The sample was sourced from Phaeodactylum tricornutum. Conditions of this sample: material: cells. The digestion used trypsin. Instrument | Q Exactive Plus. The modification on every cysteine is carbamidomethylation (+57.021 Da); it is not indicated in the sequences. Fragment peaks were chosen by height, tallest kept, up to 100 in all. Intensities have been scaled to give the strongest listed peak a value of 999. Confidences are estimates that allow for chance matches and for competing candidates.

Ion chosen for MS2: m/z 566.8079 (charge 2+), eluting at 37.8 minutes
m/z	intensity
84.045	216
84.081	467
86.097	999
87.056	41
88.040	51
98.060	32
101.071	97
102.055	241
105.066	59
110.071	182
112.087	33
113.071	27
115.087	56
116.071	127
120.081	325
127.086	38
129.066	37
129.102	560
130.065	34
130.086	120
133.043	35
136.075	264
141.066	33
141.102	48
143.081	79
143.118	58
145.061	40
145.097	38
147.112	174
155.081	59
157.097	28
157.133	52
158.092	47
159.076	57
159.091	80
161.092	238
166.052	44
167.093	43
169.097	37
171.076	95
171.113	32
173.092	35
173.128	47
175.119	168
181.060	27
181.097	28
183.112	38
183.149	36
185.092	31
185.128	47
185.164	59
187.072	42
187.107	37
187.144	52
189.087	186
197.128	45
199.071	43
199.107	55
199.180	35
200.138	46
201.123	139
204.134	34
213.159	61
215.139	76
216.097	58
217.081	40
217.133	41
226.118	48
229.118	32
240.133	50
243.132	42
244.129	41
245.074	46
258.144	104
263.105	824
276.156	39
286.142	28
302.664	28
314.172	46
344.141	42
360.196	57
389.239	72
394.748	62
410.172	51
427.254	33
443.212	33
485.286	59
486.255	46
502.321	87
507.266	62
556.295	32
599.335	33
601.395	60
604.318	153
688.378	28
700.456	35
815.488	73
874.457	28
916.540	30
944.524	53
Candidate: TSEDVVLLEK
Certainty: near certain, 99%
Also possible: none in contention
PTMs: none | Intensity explained: 43% | Bonds covered: 8 of 9 | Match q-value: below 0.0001 | Organism: Phaeodactylum tricornutum | Order not shown by the fragments: T1-S2
Annotated peaks:
imm(E-18)	84.045
imm(K-17)	84.081
imm(L/I)	86.097
imm(D)	88.040
imm(E)	102.055
y1-18	129.102
y1-17	130.086
y1	147.112
a2	161.092
b2-18	171.076
b2	189.087
y2-18	258.144
y2	276.156
internal DVV	314.172
internal EDV	344.141
y3	389.239
internal DVVL	427.254
internal EDVV	443.212
y4	502.321
y5	601.395
y6	700.456
y7	815.488
y8	944.524